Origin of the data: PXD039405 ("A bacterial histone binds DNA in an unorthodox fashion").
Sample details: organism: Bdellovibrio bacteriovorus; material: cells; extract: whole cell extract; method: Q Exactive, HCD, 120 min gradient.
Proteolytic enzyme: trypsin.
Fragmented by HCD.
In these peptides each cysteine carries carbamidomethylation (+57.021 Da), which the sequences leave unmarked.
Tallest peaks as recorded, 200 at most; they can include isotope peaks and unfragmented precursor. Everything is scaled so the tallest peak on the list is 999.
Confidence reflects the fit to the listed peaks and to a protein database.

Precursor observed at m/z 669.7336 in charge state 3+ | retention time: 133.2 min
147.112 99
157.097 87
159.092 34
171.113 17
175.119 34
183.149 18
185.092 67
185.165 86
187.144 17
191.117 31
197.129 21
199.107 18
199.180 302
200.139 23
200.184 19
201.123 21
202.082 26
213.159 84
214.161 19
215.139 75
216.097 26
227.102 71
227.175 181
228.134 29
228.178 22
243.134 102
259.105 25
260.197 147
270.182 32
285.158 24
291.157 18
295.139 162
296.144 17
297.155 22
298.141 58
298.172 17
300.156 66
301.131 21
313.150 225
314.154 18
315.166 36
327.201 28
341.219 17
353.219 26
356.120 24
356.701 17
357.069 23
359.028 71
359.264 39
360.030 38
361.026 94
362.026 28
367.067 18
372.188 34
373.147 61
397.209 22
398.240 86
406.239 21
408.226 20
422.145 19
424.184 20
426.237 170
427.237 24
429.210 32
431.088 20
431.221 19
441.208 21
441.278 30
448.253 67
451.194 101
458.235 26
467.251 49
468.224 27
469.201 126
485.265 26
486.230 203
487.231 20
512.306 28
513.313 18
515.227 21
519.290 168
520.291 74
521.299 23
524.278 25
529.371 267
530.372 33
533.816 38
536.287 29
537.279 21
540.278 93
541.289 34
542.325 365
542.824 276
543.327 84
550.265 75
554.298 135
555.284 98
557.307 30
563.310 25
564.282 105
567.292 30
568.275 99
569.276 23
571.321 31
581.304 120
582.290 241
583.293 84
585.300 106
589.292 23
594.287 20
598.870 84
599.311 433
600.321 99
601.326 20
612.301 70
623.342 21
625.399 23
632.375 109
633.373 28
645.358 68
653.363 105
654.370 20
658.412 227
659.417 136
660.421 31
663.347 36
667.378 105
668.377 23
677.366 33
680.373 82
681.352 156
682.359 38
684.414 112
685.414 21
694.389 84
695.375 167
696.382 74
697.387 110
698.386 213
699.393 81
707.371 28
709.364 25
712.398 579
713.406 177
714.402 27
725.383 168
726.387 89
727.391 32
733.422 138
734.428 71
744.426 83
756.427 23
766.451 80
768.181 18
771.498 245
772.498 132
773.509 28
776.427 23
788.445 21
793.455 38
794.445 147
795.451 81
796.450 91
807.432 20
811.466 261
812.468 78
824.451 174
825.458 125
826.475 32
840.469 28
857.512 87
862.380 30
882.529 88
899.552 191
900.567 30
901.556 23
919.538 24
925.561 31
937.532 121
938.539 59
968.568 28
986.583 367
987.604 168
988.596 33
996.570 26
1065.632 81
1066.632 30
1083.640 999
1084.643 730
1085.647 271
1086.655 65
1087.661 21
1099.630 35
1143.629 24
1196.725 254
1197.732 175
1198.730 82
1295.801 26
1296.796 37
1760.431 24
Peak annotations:
| m/z | ion |
|---|---|
| 147.11 | y1 |
| 260.20 | y2 |
| 359.26 | y3 |
| 529.37 | y5 |
| 658.41 | y6 |
| 771.50 | y7 |
| 899.55 | y8 |
| 986.58 | y9 |
| 1083.64 | y10 |
| 542.33 | y10^2+ |
| 1196.73 | y11 |
| 598.87 | y11^2+ |
| 1295.80 | y12 |
| 227.18 | b2 |
| 341.22 | b4 |
| 398.24 | b5 |
| 485.27 | b6 |
| 599.31 | b7 |
| 712.40 | b8 |
| 811.47 | b9 |
| 882.53 | y8-NH3 |
| 441.28 | y8-H2O^2+ |
| 968.57 | y9-H2O |
| 1065.63 | y10-H2O |
| 533.82 | y10-NH3^2+ |
| 581.30 | b7-H2O |
| 582.29 | b7-NH3 |
| 694.39 | b8-H2O |
| 695.38 | b8-NH3 |
| 793.46 | b9-H2O |
| 794.45 | b9-NH3 |
| 199.18 | a2 |
| 571.32 | a7 |
| 157.10 | int. PS-CO |
| 171.11 | int. LG |
| 185.09 | int. PS |
| 185.17 | int. LV-CO |
| 200.14 | int. NL-CO |
| 202.08 | int. SN |
| 213.16 | int. LV |
| 215.14 | int. IE-CO |
| 216.10 | int. SQ |
| 228.13 | int. NL |
| 243.13 | int. IE |
| 259.11 | int. GSN |
| 270.18 | int. GLV |
| 295.14 | int. PSQ-H2O |
| 297.16 | int. SNL-H2O |
| 300.16 | int. IEG |
| 313.15 | int. PSQ |
| 315.17 | int. SNL |
| 327.20 | int. NLV |
| 372.19 | int. GSNL |
| 426.24 | int. LPSQ |
| 612.30 | int. PSQIEG |
| 200.18 | a2 iso1 |
| 214.16 | int. LV iso1 |
| 228.18 | b2 iso1 |
| 296.14 | int. PSQ-H2O iso1 |
| 314.15 | int. PSQ iso1 |
| 427.24 | int. LPSQ iso1 |
| 530.37 | y5 iso1 |
| 542.82 | y10^2+ iso1 |
| 543.33 | y10^2+ iso2 |
| 583.29 | b7-NH3 iso1 |
| 659.42 | y6 iso1 |
| 660.42 | y6 iso2 |
| 696.38 | b8-NH3 iso1 |
| 713.41 | b8 iso1 |
| 772.50 | y7 iso1 |
| 773.51 | y7 iso2 |
| 795.45 | b9-NH3 iso1 |
| 812.47 | b9 iso1 |
| 1066.63 | y10-H2O iso1 |
| 1084.64 | y10 iso1 |
| 1085.65 | y10 iso2 |
| 1086.66 | y10 iso3 |
| 1197.73 | y11 iso1 |
| 1198.73 | y11 iso2 |
| 1296.80 | y12 iso1 |
Likeliest peptide: ILGGGSNLVLPSQIEGLVLK
Match confidence: confident, 99%
Mods: none; Elemental formula: C91H159N23O27; Mass error: +0.7 ppm; Matched intensity: 62%; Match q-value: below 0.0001; From protein: UDP-N-acetylenolpyruvoylglucosamine reductase (murB, P61433); Protein positions: 49-68; Observed mass: 2006.179 Da
Likely also present: AFEDWNVPEALTIATTAR/3 at m/z 669.01, with y1 175.12, y4 448.25, y5 519.29, y6 632.38, y7 733.42, y11 1143.63